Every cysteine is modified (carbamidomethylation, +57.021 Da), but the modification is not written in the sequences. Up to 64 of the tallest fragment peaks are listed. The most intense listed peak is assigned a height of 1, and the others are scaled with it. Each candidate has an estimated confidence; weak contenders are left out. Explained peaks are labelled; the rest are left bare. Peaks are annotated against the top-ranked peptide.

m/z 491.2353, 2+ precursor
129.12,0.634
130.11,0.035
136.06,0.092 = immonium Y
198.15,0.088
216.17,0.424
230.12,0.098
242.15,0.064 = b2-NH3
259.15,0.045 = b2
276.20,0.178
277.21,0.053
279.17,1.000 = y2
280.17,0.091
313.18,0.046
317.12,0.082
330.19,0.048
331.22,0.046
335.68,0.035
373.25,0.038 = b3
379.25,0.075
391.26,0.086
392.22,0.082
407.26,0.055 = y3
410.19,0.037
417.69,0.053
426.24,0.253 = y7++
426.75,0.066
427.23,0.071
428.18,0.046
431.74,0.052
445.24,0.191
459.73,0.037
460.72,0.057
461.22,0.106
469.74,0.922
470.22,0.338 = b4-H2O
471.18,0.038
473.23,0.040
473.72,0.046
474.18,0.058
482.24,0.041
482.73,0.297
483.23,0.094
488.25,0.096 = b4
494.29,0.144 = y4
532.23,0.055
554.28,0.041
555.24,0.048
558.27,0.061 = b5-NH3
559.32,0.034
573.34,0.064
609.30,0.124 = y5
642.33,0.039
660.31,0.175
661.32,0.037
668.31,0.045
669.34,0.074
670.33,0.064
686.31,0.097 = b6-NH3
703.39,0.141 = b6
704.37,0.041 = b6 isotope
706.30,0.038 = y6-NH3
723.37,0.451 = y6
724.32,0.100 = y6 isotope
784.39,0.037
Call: [Carbamyl]-SKNDSKPY (80%); SK[Carbamyl]NDSKPY (10%); something else (10%)
Observed mass: 980.456 Da

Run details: The specimen is from Homo sapiens. Proteolytic enzyme: trypsin. Instrument: Orbitrap Fusion Lumos; fragmentation: HCD. Fragment m/z values are accurate only to about 0.5.